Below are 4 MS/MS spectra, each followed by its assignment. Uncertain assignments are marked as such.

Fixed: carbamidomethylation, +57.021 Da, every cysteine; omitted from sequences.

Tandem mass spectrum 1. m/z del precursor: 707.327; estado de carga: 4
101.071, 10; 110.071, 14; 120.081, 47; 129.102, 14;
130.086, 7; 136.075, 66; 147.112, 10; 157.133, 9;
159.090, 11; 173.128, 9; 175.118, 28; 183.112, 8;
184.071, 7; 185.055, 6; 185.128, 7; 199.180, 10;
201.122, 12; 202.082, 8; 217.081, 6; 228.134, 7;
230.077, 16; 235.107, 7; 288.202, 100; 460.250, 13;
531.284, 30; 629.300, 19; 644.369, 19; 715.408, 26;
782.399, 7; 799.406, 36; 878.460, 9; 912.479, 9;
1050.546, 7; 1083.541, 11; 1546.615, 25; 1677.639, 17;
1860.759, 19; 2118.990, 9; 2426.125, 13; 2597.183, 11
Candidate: NDGNPATHAFVASPEMVTAYAIAGDLR with a calcium ion in place of two protons (+37.947 Da); the site is not settled
Match confidence: tentative, 40%
What each peak is: 175.118 [y1] | 288.202 [y2] | 460.250 [y4] | 531.284 [y5] | 644.369 [y6] | 715.408 [y7] | 878.460 [y8] | 1050.546 [y10] | 2426.125 [y23] | 2597.183 [y25] | 230.077 [b2] | 1546.615 [b15] | 1677.639 [b16] | 1860.759 [b18-NH3] | 202.082 [a2] | 157.133 [int. AI-CO] | 173.128 [int. VT-CO] | 183.112 [int. VT-H2O] | 185.128 [int. AI] | 201.122 [int. VT] | 235.107 [int. AY] | 110.071 [immonium H] | 120.081 [immonium F] | 136.075 [immonium Y]

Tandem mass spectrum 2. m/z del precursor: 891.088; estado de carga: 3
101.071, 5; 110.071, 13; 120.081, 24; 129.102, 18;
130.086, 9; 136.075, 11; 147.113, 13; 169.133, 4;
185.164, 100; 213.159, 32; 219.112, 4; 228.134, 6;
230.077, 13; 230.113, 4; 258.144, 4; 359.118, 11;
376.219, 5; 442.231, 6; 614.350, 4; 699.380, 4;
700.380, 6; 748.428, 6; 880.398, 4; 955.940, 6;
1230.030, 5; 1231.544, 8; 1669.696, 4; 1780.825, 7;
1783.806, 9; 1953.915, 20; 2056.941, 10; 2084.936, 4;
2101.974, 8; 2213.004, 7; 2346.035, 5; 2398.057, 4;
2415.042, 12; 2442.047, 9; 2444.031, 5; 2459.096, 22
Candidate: VINDEFGIEEGLMTTVHSITATQK plus a calcium ion in place of two protons (+37.947 Da), site not determined
Match confidence: tentative, 40%
What each peak is: 147.113 [y1] | 376.219 [y3] | 748.428 [y7] | 1783.806 [y16] | 1953.915 [y18] | 2459.096 [y22] | 213.159 [b2] | 442.231 [b4] | 129.102 [y1-H2O] | 130.086 [y1-NH3] | 258.144 [y2-NH3] | 2213.004 [y20-NH3] | 2442.047 [y22-NH3] | 1669.696 [b15-H2O] | 185.164 [a2] | 228.134 [int. IN] | 230.077 [int. ND] | 230.113 [int. TQ] | 359.118 [int. NDE] | 101.071 [immonium Q] | 110.071 [immonium H] | 120.081 [immonium F]

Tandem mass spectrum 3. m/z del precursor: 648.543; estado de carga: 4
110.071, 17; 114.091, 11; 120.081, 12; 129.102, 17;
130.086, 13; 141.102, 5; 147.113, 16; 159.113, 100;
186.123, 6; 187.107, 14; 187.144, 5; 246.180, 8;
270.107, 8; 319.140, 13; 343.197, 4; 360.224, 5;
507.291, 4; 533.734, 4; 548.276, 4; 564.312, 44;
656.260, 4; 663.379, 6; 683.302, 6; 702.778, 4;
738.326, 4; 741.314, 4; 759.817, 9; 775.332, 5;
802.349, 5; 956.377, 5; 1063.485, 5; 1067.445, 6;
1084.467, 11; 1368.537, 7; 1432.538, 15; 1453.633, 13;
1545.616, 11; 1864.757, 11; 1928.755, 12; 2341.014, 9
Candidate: SVEM[Oxidation]HHETLEQGLPGDNVGFNVK, carrying a calcium ion in place of two protons (+37.947 Da) at an undetermined site
Match confidence: speculative, 35%
What each peak is: 147.113 [y1] | 246.180 [y2] | 360.224 [y3] | 507.291 [y4] | 564.312 [y5] | 663.379 [y6] | 802.349 [y21^3] | 187.107 [b2] | 1432.538 [b12] | 1545.616 [b13] | 1928.755 [b17] | 129.102 [y1-H2O] | 130.086 [y1-NH3] | 343.197 [y3-NH3] | 1368.537 [b12-CH4SO] | 956.377 [b17-NH3^2] | 159.113 [a2] | 270.107 [int. PGD] | 319.140 [int. GFN] | 110.071 [immonium H] | 120.081 [immonium F]

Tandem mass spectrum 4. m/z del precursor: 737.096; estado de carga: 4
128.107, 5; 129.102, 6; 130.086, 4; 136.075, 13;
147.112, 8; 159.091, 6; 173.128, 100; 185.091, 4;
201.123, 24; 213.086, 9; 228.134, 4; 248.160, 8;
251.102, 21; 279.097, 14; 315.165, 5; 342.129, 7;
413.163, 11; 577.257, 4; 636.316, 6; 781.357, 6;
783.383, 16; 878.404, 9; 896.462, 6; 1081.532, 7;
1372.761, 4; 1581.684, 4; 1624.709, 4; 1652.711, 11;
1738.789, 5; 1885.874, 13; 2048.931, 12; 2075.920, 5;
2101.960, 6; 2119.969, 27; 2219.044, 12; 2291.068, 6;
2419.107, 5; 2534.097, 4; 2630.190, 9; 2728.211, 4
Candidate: unassigned

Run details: The protein sample was treated with trypsin for digestion. The data come from Q Exactive. Fragments with a clear isotope pattern were recalculated as singly charged ions.